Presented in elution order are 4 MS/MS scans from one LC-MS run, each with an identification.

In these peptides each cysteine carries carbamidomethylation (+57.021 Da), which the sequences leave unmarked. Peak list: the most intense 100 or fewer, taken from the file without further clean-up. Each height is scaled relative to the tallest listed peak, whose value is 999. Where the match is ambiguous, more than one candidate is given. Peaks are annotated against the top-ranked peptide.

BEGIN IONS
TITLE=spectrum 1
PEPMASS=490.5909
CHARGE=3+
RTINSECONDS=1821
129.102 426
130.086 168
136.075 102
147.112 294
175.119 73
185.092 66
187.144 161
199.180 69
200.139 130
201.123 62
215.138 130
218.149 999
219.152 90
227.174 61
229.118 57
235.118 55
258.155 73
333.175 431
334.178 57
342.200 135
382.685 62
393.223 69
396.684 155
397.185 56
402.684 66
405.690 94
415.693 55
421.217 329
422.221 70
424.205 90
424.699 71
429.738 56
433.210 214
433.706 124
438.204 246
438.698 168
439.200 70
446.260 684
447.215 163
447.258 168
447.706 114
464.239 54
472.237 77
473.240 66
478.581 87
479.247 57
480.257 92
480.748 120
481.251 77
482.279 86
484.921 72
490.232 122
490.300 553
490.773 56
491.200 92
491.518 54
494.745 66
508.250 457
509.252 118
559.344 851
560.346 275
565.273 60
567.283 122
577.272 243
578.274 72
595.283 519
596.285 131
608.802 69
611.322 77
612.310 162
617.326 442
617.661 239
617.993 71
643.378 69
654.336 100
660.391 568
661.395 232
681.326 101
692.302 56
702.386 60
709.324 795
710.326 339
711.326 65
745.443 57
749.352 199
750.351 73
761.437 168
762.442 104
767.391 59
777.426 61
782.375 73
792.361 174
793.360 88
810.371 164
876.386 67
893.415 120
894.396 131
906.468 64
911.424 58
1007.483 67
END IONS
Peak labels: 147.112 = y1 | 218.149 = y2 | 333.175 = y3 | 446.260 = y4 | 559.344 = y5 | 660.391 = y6 | 761.437 = y7 | 258.155 = b2 | 421.217 = b3 | 508.250 = b4 | 595.283 = b5 | 709.324 = b6 | 810.371 = b7 | 405.690 = b7 2+ | 911.424 = b8 | 129.102 = y1-H2O | 130.086 = y1-NH3 | 200.139 = y2-H2O | 201.123 = y2-NH3 | 577.272 = b5-H2O | 692.302 = b6-NH3 | 792.361 = b7-H2O | 396.684 = b7-H2O 2+ | 893.415 = b8-H2O | 894.396 = b8-NH3 | 1007.483 = b9-NH3 | 393.223 = a3 | 480.257 = a4 | 567.283 = a5 | 681.326 = a6 | 782.375 = a7 | 187.144 = int. TL-CO | 199.180 = int. LL-CO | 215.138 = int. TL | 227.174 = int. LL | 229.118 = int. LD | 342.200 = int. LLD | 136.075 = Imm-Y | 219.152 = y2 isotope | 334.178 = y3 isotope | 397.185 = b7-H2O 2+ isotope | 422.221 = b3 isotope | 509.252 = b4 isotope | 560.346 = y5 isotope | 578.274 = b5-H2O isotope | 596.285 = b5 isotope | 661.395 = y6 isotope | 710.326 = b6 isotope | 711.326 = b6 2nd isotope | 762.442 = y7 isotope | 793.360 = b7-H2O isotope
Best hit: RTYSSNTTLLDAK [very strong]

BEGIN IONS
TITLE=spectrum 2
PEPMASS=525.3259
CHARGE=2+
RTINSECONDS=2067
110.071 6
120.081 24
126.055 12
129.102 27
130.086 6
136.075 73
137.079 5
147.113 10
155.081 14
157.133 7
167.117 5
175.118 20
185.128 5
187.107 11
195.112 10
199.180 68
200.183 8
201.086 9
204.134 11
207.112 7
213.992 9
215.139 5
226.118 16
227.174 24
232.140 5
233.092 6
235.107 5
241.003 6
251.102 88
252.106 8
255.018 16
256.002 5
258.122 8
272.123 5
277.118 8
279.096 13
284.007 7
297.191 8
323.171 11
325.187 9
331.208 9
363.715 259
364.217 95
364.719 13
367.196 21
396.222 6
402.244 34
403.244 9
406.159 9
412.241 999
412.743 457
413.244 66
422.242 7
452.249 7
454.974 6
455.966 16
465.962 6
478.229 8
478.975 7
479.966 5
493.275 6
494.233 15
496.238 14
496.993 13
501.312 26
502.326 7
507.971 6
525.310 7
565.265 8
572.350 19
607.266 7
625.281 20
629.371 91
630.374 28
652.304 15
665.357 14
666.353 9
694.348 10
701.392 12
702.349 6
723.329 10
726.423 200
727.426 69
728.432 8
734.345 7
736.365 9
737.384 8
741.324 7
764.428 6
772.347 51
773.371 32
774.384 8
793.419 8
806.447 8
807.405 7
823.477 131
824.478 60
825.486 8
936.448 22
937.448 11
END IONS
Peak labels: 175.118 = y1 | 232.140 = y2 | 331.208 = y3 | 402.244 = y4 | 501.312 = y5 | 572.350 = y6 | 629.371 = y7 | 726.423 = y8 | 363.715 = y8 2+ | 823.477 = y9 | 412.241 = y9 2+ | 227.174 = b2 | 806.447 = y9-NH3 | 199.180 = a2 | 155.081 = int. PG | 167.117 = int. PP-CO | 195.112 = int. PP | 226.118 = int. PGA | 323.171 = int. PPGA | 325.187 = int. PGAV | 396.222 = int. PGAVA | 493.275 = int. PPGAVA | 200.183 = a2 isotope | 364.217 = y8 2+ isotope | 364.719 = y8 2+ 2nd isotope | 412.743 = y9 2+ isotope | 413.244 = y9 2+ 2nd isotope | 630.374 = y7 isotope | 727.426 = y8 isotope | 728.432 = y8 2nd isotope | 824.478 = y9 isotope | 825.486 = y9 2nd isotope
Best hit: LIPPGAVAVGR [very strong]

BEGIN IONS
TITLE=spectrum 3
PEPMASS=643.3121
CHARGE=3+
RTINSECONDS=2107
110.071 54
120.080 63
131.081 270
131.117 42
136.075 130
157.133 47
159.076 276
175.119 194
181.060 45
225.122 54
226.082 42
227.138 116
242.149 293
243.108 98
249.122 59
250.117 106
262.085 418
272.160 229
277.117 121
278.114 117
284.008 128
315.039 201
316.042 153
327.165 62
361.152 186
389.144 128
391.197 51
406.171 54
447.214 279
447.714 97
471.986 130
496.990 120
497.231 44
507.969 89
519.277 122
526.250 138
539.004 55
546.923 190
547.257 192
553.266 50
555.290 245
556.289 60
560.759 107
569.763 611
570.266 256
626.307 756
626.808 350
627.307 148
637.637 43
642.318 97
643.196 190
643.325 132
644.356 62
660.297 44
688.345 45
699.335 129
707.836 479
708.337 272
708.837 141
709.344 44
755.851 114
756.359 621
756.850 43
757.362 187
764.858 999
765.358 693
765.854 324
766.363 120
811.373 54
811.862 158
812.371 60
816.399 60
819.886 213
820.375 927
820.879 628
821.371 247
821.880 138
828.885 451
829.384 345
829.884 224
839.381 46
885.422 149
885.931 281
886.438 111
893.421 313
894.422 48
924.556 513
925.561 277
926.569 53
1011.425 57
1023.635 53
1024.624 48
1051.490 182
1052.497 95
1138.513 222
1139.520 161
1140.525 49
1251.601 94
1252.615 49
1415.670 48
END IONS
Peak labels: 175.119 = y1 | 555.290 = y5 | 699.335 = y7 | 756.359 = y8 | 893.421 = y9 | 447.214 = y9 2+ | 1051.490 = y11 | 526.250 = y11 2+ | 1138.513 = y12 | 569.763 = y12 2+ | 1251.601 = y13 | 626.307 = y13 2+ | 707.836 = y14 2+ | 764.858 = y15 2+ | 828.885 = y16 2+ | 885.422 = y17 2+ | 159.076 = b2 | 272.160 = b3 | 560.759 = y12-H2O 2+ | 819.886 = y16-H2O 2+ | 820.375 = y16-NH3 2+ | 497.231 = b5-NH3 | 660.297 = b6-NH3 | 755.851 = b16-NH3 2+ | 131.081 = a2 | 637.637 = prec-NH3 3+ | 242.149 = int. IQ | 243.108 = int. QN | 250.117 = int. NY-CO | 278.114 = int. NY | 391.197 = int. NYL | 406.171 = int. QNY | 110.071 = Imm-H | 136.075 = Imm-Y | 447.714 = y9 2+ isotope | 556.289 = y5 isotope | 570.266 = y12 2+ isotope | 626.808 = y13 2+ isotope | 627.307 = y13 2+ 2nd isotope | 708.337 = y14 2+ isotope | 708.837 = y14 2+ 2nd isotope | 709.344 = y14 2+ 3rd isotope | 757.362 = y8 isotope | 765.358 = y15 2+ isotope | 765.854 = y15 2+ 2nd isotope | 766.363 = y15 2+ 3rd isotope | 820.879 = y16-NH3 2+ isotope | 829.384 = y16 2+ isotope | 829.884 = y16 2+ 2nd isotope | 885.931 = y17 2+ isotope | 886.438 = y17 2+ 2nd isotope | 894.422 = y9 isotope | 1052.497 = y11 isotope | 1139.520 = y12 isotope | 1140.525 = y12 2nd isotope | 1252.615 = y13 isotope
Best hit: SAIQNYLSGTHGGSPGPER [very strong]

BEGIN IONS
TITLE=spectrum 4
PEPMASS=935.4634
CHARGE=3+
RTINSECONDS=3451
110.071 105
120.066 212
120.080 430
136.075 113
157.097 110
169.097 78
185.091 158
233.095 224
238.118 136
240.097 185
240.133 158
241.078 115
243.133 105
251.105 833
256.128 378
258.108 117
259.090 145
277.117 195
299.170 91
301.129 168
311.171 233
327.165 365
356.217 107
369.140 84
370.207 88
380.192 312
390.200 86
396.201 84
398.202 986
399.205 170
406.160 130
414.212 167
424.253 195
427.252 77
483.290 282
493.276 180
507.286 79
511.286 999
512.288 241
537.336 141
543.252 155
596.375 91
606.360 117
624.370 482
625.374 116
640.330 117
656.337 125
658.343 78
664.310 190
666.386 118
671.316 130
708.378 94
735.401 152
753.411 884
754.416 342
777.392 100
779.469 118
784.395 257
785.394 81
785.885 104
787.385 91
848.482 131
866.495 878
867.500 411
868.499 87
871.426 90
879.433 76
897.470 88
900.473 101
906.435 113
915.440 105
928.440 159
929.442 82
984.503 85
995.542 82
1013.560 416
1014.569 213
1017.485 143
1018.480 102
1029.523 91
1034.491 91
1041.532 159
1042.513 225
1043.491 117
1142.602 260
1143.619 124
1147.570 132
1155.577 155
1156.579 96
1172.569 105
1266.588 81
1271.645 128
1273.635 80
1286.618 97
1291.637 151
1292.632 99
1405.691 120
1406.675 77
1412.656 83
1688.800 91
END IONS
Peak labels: 120.066 = y1 | 251.105 = y2 | 664.310 = y5 | 777.392 = y6 | 906.435 = y7 | 1034.491 = y8 | 1147.570 = y9 | 1291.637 = y11 | 185.091 = b2 | 256.128 = b3 | 327.165 = b4 | 398.202 = b5 | 511.286 = b6 | 624.370 = b7 | 753.411 = b8 | 866.495 = b9 | 1013.560 = b10 | 1142.602 = b11 | 1271.645 = b12 | 233.095 = y2-H2O | 238.118 = b3-H2O | 380.192 = b5-H2O | 493.276 = b6-H2O | 606.360 = b7-H2O | 735.401 = b8-H2O | 848.482 = b9-H2O | 157.097 = a2 | 299.170 = a4 | 370.207 = a5 | 483.290 = a6 | 596.375 = a7 | 169.097 = int. PA | 240.097 = int. EQ-H2O | 240.133 = int. PAA | 243.133 = int. LE | 258.108 = int. EQ | 259.090 = int. EE | 277.117 = int. FE | 301.129 = int. HY | 311.171 = int. PAAA | 356.217 = int. ILE | 390.200 = int. ELF | 406.160 = int. FEE | 414.212 = int. LHY | 424.253 = int. PAAAI | 427.252 = int. AILE | 537.336 = int. PAAAIL | 543.252 = int. ELHY | 110.071 = Imm-H | 120.080 = Imm-F | 136.075 = Imm-Y | 399.205 = b5 isotope | 512.288 = b6 isotope | 625.374 = b7 isotope | 754.416 = b8 isotope | 867.500 = b9 isotope | 868.499 = b9 2nd isotope | 1014.569 = b10 isotope | 1292.632 = y11 isotope
Best hit: SPAAAILELFEEQNGSLQELHYLMT [very strong]

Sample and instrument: The sample originates from Homo sapiens. Fragmentation technique: HCD.